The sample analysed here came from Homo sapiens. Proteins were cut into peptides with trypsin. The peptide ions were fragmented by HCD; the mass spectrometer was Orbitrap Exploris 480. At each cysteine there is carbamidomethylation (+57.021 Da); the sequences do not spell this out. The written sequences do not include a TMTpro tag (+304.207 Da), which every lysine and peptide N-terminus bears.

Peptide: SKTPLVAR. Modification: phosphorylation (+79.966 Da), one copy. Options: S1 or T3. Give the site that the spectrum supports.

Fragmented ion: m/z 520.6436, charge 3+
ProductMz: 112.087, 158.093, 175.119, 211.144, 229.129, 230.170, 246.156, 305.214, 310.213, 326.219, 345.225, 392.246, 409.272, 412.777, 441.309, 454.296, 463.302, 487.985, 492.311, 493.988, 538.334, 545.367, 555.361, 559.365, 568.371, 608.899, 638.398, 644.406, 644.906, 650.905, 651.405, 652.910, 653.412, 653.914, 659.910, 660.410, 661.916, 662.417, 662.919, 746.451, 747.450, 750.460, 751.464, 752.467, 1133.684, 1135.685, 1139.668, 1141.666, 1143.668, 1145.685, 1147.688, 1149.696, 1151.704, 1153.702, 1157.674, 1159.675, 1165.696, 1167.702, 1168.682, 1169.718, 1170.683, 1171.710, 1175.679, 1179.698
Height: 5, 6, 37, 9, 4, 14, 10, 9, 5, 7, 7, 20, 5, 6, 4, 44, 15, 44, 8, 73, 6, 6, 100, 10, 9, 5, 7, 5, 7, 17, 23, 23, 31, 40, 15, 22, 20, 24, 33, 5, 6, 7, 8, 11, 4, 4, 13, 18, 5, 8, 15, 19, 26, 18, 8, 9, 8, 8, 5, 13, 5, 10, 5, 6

The ion evidence from b1 at 392.246, b2^2 at 412.777 and y7 at 1168.682 matches a modified T3 and not a modification on S1. The modified residue is T3: SKT[+79.9663]PLVAR.

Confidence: confident, 99%
Assigned peaks: 555.361 y5; 454.296 b3-H3PO4^2; 487.985 p-H3PO4^3; 175.119 y1; 392.246 b1; 559.365 b5-H3PO4^2; 246.156 y2; 305.214 whole tag; 345.225 y3; 638.398 y6-H3PO4; 412.777 b2^2; 538.334 y5-NH3; 158.093 y1-NH3; 112.087 imm(R-NH3); 608.899 b6-H3PO4^2; 310.213 PLV internal; 1168.682 y7; 229.129 y2-NH3